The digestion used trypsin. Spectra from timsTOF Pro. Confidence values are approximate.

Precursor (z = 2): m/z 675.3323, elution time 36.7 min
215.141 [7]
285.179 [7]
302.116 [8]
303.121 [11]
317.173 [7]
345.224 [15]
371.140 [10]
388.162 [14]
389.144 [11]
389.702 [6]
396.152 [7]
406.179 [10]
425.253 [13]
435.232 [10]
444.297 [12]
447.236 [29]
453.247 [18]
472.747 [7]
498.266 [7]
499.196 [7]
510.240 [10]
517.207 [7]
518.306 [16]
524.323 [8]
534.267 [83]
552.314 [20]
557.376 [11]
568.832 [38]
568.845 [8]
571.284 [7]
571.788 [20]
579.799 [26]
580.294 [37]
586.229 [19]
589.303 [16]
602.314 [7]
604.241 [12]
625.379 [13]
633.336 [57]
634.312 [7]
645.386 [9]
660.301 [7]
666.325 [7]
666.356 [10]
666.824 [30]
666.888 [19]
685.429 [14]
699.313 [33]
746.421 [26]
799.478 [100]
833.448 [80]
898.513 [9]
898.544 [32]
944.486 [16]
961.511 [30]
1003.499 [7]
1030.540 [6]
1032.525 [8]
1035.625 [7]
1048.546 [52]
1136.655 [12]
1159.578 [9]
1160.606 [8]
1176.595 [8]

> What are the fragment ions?
| m/z | ion |
|---|---|
| 447.236 | y3 |
| 534.267 | y4 |
| 633.336 | y5 |
| 317.173 | y5^2 |
| 746.421 | y6 |
| 833.448 | y7 |
| 961.511 | y8 |
| 1048.546 | y9 |
| 1176.595 | y10 |
| 302.116 | b2 |
| 389.144 | b3 |
| 517.207 | b4 |
| 604.241 | b5 |
| 944.486 | y8-NH3 |
| 472.747 | y8-NH3^2 |
| 1030.540 | y9-H2O |
| 1159.578 | y10-NH3 |
| 579.799 | y10-H2O^2 |
| 580.294 | y10-NH3^2 |
| 371.140 | b3-H2O |
| 499.196 | b4-H2O |
| 586.229 | b5-H2O |
| 699.313 | b6-H2O |
| 666.325 | precursor-H2O^2 |
| 666.824 | precursor-NH3^2 |
| 388.162 | internal-SYH |

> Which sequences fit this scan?
[Acetyl]-MQSQSLVSYHK
Match confidence: 0.99